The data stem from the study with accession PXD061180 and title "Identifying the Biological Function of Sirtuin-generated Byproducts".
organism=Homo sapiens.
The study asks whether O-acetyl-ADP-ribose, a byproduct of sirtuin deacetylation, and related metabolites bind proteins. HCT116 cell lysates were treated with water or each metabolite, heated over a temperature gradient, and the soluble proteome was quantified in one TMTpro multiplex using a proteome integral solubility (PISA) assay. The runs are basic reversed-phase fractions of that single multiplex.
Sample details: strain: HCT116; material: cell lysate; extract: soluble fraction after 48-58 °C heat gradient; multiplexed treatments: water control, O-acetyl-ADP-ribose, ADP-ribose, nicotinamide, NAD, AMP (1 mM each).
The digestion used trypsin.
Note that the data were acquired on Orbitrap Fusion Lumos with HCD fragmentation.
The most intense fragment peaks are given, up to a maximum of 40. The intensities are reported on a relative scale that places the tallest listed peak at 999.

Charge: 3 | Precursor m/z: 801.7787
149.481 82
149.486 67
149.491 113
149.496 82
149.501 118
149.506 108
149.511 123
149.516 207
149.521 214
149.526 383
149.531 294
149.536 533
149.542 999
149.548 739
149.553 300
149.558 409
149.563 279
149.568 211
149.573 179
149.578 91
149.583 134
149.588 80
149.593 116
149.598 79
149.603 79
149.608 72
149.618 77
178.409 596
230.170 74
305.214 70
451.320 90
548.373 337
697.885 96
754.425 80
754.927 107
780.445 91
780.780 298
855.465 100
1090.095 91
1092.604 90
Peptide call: (+304.21)-IIRDEQYTALSNM(+15.99)PK(+304.21) (prob. 0.90)
PTMs: a TMTpro tag on the N-terminus, oxidation on M13 and a TMTpro tag on K15; Protein match: Leucyl-cystinyl aminopeptidase (LNPEP, Q9UIQ6); Position in protein: 319-333; Species: Homo sapiens; Neutral mass: 2402.314 Da; Residues whose order the peaks leave open: I1-A9, S11-M13
Annotated peaks:
149.481 82 = ?
149.486 67 = ?
149.491 113 = ?
149.496 82 = ?
149.501 118 = ?
149.506 108 = ?
149.511 123 = ?
149.516 207 = ?
149.521 214 = ?
149.526 383 = ?
149.531 294 = ?
149.536 533 = ?
149.542 999 = ?
149.548 739 = ?
149.553 300 = ?
149.558 409 = ?
149.563 279 = ?
149.568 211 = ?
149.573 179 = ?
149.578 91 = ?
149.583 134 = ?
149.588 80 = ?
149.593 116 = ?
149.598 79 = ?
149.603 79 = ?
149.608 72 = ?
149.618 77 = ?
178.409 596 = ?
230.170 74 = ?
305.214 70 = intact tag
451.320 90 = y1
548.373 337 = y2
697.885 96 = b9^2+
754.425 80 = b10^2+
754.927 107 = b10^2+ M+1
780.445 91 = prec-CH4SO^3+
780.780 298 = ?
855.465 100 = ?
1090.095 91 = ?
1092.604 90 = ?